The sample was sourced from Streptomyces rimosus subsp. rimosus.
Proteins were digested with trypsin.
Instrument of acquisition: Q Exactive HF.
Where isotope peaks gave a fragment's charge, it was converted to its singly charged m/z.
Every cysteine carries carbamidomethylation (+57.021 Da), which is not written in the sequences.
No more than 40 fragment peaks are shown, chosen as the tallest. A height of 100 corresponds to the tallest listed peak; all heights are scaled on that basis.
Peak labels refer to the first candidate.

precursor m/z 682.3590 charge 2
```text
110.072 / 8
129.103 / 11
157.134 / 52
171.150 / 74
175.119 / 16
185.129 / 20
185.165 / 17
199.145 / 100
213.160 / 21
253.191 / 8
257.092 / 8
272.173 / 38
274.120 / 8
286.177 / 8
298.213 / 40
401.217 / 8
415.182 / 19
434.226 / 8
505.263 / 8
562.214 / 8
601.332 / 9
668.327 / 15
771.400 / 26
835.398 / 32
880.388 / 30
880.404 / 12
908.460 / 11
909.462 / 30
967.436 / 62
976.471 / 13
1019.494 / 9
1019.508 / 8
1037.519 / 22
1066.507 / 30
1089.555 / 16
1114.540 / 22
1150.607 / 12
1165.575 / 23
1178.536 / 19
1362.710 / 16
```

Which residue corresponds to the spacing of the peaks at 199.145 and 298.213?
Here the gap is 99.068, a match for valine (V) with its residue mass of 99.068.

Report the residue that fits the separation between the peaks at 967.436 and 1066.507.
The residue matching the gap of 99.071 is valine (V), residue mass 99.068.

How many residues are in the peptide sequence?
It has 13 residues.

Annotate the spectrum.
434.226 y4+; 505.263 y5+ +A; 668.327 y6+ +Y; 880.404 y8+ +PD; 967.436 y9+ +S; 1066.507 y10+ +V; 1165.575 y11+ +V; 199.145 b2+ +VV; 298.213 b3+ +V; 129.103 y1-H2O+; 171.150 a2+; 286.177 VVS internal; 562.214 PDYAD internal

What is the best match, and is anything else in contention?
VVVVSPDYADATK
Reliability: 99%

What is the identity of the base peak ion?
What appears at m/z 199.145 is b2+, namely the first 2 residues (VV), charge 1+.

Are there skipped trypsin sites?
There are none.

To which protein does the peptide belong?
nitrate reductase (quinone) (narG2, A0ABY3YUW8), residues 294 to 306; number of other genes with the same peptide: 1.

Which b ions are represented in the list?
b2 and b3.